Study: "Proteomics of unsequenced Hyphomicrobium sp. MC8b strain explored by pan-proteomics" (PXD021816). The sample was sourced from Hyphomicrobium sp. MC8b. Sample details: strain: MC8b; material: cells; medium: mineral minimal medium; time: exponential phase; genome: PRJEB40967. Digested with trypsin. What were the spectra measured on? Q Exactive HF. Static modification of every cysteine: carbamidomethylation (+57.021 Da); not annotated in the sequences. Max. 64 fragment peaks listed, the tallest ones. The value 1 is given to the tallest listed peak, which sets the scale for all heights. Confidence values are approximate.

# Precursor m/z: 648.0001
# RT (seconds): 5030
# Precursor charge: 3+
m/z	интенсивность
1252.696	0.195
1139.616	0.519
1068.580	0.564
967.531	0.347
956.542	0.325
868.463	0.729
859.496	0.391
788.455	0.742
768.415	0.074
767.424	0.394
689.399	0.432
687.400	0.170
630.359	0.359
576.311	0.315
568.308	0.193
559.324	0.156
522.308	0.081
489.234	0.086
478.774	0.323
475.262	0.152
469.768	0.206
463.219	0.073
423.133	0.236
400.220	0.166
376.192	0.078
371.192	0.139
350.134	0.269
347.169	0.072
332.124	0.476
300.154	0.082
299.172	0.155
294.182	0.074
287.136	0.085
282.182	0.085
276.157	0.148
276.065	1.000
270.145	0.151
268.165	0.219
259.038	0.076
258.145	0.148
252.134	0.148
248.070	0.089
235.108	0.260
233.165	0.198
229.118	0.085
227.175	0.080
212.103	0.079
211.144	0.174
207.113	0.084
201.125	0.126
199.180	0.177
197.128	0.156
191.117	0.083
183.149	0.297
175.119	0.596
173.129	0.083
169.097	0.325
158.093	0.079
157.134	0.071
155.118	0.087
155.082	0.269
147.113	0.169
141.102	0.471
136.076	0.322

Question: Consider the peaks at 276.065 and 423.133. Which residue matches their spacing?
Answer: Between the peaks lies a gap of 147.068, matching phenylalanine (F), for which the residue mass is 147.068.

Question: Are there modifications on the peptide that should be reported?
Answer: The answer is no.

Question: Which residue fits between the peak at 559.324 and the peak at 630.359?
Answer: Taking the difference yields 71.035, in agreement with alanine (A), residue mass 71.037.

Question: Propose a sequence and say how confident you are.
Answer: DCFIGPLATVTHALVGDR 99%

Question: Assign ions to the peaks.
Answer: 158.093 -> y1-NH3; 175.119 -> y1; 248.070 -> a2; 268.165 -> IGP internal; 276.065 -> b2; 282.182 -> PLA internal; 347.169 -> y3; 423.133 -> b3; 475.262 -> y9-H2O++; 559.324 -> y5; 630.359 -> y6; 767.424 -> y7; 868.463 -> y8; 967.531 -> y9; 1068.580 -> y10; 1139.616 -> y11; 1252.696 -> y12

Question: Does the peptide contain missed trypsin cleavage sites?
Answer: There are none.

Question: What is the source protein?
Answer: UDP-3-O-acylglucosamine N-acyltransferase (lpxD, A0A1I7NFW3, Hyphomicrobium facile), residues 165 to 182.

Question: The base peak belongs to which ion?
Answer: The identity of the m/z 276.065 peak is b2: the first 2 residues (DC), charge 1+.

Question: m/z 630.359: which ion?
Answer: Identity of m/z 630.359: y6 - the last 6 residues (ALVGDR), charge 1+.